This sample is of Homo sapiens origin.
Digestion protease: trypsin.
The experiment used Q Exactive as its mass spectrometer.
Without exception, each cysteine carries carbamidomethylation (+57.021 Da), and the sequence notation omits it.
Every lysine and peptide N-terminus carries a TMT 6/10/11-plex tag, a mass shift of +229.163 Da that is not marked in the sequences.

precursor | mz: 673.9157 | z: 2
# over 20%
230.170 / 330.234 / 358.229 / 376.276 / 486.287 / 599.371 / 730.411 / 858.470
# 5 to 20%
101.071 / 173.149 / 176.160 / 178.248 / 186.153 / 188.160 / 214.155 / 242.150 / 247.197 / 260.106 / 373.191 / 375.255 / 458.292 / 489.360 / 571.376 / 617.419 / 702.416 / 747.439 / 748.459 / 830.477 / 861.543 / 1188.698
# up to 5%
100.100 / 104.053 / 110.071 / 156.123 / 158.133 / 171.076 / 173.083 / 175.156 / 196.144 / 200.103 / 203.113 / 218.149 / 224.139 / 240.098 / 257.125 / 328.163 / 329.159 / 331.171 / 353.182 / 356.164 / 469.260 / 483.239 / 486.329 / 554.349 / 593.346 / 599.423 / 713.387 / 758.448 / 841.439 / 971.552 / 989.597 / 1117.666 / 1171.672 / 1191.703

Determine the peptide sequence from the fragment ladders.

Precursor m/z = 673.9157, charge = 2+, neutral mass = 1345.817 Da.

y ions: C-terminus first, starting mass water plus a proton (19.018):
y1 376.276: +357.258 = K(+229.16)
y2 489.360: +113.084 = L/I
y3 617.419: +128.059 = Q
y4 748.459: +131.040 = M
y5 861.543: +113.084 = L/I
y6 989.597: +128.054 = Q
Beyond the last y ion, up to the whole peptide (MH+): 357.23 = Q with the terminal +229.16

b series, N-terminal end first, starting from the mass of a proton (1.007):
b1 358.229: +357.222 = Q with the terminal +229.16
b2 486.287: +128.058 = Q
b3 599.371: +113.084 = L/I
b4 730.411: +131.040 = M
b5 858.470: +128.059 = Q
b6 971.552: +113.082 = L/I
From the final b ion to the full peptide (MH+, water subtracted): 357.26 = K(+229.16)

The sequence assigned to this spectrum is QQIMQLK, and its computed mass is 1345.816 Da. Note that the steps do not separate L from I.

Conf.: 0.99
Explained peaks: y1 376.276; y2 489.360; y3 617.419; y4 748.459; y5 861.543; y6 989.597; b1 358.229; b2 486.287; b3 599.371; b4 730.411; b5 858.470; b6 971.552; b2-NH3 469.260; b4-NH3 713.387; b5-NH3 841.439; a1 330.234; a2 458.292; a3 571.376; a4 702.416; a5 830.477; int QI-CO 214.155; int QI 242.150; int MQ 260.106; int QIM 373.191; imm Q 101.071; imm M 104.053; whole tag 230.170